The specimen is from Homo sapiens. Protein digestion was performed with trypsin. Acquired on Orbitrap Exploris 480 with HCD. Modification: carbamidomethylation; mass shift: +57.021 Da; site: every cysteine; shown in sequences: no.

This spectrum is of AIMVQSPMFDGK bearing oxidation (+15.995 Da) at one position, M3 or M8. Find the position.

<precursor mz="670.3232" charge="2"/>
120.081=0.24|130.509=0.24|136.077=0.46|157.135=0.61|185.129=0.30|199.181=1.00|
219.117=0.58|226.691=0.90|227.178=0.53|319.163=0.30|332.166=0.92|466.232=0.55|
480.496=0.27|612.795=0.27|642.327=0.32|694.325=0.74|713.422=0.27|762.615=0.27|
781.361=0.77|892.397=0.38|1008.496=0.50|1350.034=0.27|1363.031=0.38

Result: site M3, AIM[Oxidation]VQSPMFDGK. The site that agrees with b(3) at 332.166, y(6) at 694.325 and y(7) at 781.361 is M3 and not M8.

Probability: 0.99
Peak labels:
- y(3), 319.163
- y(4), 466.232
- y(6), 694.325
- y(7), 781.361
- y(9), 1008.496
- b(2), 185.129
- b(3), 332.166
- y(8)-NH3, 892.397
- a(2), 157.135
- F immonium, 120.081